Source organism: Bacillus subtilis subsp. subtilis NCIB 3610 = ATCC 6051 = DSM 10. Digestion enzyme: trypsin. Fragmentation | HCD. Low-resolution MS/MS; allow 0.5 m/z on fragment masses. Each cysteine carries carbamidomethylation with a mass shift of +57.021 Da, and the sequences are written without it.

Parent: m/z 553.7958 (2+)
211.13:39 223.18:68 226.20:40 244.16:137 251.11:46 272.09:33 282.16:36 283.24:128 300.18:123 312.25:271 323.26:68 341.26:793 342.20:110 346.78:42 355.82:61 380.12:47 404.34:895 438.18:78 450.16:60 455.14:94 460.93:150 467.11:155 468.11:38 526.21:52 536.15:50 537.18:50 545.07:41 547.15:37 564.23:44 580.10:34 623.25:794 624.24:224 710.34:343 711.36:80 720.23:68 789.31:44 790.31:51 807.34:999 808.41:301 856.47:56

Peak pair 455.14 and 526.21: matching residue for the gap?
The match is alanine (A): gap 71.07, residue mass 71.04.

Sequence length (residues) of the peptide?
11 residues in total.

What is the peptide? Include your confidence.
GELPSPANPPK
Assignment confidence: 0.99

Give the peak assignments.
{"y2-H2O": 226.20, "y2": 244.16, "a3": 272.09, "b3-H2O": 282.16, "b3": 300.18, "y6++": 312.25, "y3": 341.26, "y7++": 355.82, "y8++": 404.34, "y4-NH3": 438.18, "y4": 455.14, "y9++": 460.93, "b5-NH3": 467.11, "b5-NH3 iso1": 468.11, "y5": 526.21, "y6": 623.25, "y6 iso1": 624.24, "y7": 710.34, "y7 iso1": 711.36, "y8-H2O": 789.31, "y8-NH3": 790.31, "y8": 807.34, "y8 iso1": 808.41}

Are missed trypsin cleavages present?
The peptide contains none.

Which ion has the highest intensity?
Identity of m/z 807.34: y8 - the last 8 residues (PSPANPPK), charge 1+.

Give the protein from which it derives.
Oligopeptide transport ATP-binding protein AppF (appF, P42065), residues 282 to 292.

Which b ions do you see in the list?
b3.